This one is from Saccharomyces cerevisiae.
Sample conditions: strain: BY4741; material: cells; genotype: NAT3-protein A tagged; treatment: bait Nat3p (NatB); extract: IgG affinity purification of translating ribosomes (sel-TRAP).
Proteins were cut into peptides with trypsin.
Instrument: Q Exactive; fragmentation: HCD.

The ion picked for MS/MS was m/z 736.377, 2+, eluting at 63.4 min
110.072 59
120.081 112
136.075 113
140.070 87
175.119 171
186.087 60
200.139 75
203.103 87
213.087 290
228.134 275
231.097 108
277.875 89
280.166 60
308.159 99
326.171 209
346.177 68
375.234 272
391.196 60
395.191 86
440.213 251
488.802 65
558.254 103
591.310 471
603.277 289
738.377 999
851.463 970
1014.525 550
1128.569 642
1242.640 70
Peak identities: imm. F 120.081, imm. Y 136.075, y1 175.119, LN-CO internal 200.139, a2 203.103, b2-H2O 213.087, LN internal 228.134, b2 231.097, b3-H2O 326.171, y3 375.234, LNY internal 391.196, b4-H2O 440.213, y5 591.310, b5-H2O 603.277, y6 738.377, y7 851.463, y8 1014.525, y9 1128.569
Putative peptide: ETLNYLFSESLR, probability 99%
Modifications: none
Formula: C66H102N16O22
Explained intensity: 88%
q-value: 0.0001
Protein's organism: Saccharomyces cerevisiae
Order not shown by the fragments: E1-T2, S8-E9, S10-L11